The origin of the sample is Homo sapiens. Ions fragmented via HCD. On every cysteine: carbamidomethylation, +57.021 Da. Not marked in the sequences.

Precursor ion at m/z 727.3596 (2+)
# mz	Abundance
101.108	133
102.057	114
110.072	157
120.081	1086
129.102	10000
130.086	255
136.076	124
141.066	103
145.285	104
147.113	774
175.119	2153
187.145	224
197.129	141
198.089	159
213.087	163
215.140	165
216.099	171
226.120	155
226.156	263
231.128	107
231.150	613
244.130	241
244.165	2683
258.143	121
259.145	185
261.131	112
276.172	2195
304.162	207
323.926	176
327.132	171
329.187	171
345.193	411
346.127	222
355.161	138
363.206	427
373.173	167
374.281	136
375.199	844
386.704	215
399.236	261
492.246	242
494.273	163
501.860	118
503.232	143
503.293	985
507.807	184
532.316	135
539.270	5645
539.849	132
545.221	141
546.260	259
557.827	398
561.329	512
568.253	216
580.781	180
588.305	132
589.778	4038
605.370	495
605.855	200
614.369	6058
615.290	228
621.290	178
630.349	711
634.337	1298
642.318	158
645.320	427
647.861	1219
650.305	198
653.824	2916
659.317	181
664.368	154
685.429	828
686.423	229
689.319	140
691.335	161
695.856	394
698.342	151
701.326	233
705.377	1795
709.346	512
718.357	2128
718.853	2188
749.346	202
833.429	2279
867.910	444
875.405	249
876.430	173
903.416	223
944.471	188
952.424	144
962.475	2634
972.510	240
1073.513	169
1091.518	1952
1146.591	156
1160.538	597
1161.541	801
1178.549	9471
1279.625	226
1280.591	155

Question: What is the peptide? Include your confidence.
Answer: FKSEEQAMKAER (0.99)

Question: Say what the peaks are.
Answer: 101.108 [imm. K], 102.057 [imm. E], 120.081 [imm. F], 175.119 [y1], 259.145 [b2-NH3], 276.172 [b2], 304.162 [y2], 345.193 [b3-H2O], 346.127 [SEE internal], 363.206 [b3], 375.199 [y3], 492.246 [b4], 503.293 [y4], 546.260 [y9^2], 580.781 [y10-H2O^2], 589.778 [y10^2], 621.290 [b5], 634.337 [y5], 645.320 [y11-NH3^2], 653.824 [y11^2], 705.377 [y6], 718.357 [precursor-H2O^2], 718.853 [precursor-NH3^2], 749.346 [b6], 833.429 [y7], 944.471 [y8-H2O], 962.475 [y8], 1073.513 [y9-H2O], 1091.518 [y9], 1160.538 [y10-H2O], 1161.541 [y10-H2O M+1], 1178.549 [y10]

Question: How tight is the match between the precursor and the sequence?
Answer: From the calculated m/z, 727.3588, an error of +1.1 ppm follows.

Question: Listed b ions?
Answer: b2, b3, b4, b5 and b6.